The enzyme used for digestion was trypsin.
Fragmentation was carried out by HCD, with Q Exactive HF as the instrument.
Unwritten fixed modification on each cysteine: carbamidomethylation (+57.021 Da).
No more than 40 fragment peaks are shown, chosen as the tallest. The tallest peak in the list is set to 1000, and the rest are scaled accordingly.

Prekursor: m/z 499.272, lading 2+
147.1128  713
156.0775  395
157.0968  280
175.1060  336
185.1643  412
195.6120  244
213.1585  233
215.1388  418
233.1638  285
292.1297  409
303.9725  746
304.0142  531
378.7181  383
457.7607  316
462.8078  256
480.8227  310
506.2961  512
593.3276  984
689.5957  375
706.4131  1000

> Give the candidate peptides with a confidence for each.
SGFLSPVYK - 0.99

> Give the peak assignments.
706.41 (y6) | 593.33 (y5) | 147.11 (y1) | 506.30 (y4) | 292.13 (b3)